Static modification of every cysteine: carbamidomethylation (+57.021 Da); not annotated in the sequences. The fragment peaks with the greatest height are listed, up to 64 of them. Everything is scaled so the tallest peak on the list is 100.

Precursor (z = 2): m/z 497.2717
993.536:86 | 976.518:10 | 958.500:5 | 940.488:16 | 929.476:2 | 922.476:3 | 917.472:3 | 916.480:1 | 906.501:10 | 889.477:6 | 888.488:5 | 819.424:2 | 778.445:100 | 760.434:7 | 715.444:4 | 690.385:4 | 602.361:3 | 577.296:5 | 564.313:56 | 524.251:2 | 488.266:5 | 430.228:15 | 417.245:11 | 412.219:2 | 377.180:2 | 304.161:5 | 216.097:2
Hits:
1. SQK[+86.0368]FIER (confidence 90%)
Formula: C44H72N12O14 | Calculated mass: 992.5291 Da | Explained intensity: 86% | Organism: Mus musculus | Observed mass: 992.529 Da | Order not fixed by the main ion series: none
Peak labels: y2 at 304.161; y3 at 417.245; y4 at 564.313; y5 at 778.445; y6 at 906.501; b2 at 216.097; b3 at 430.228; b4 at 577.296; b5 at 690.385; b6 at 819.424; y5-H2O at 760.434; y6-H2O at 888.488; y6-NH3 at 889.477; b3-H2O at 412.219; precursor-H2O++ at 488.266; precursor at 993.536

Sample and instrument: Origin (species): Mus musculus. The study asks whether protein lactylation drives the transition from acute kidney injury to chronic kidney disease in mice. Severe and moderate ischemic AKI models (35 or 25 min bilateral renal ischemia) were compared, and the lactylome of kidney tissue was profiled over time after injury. Experimental condition: material: kidney. The protease used was trypsin. The mass spectrometer used for acquisition was timsTOF Pro. Where isotope peaks gave a fragment's charge, it was converted to its singly charged m/z.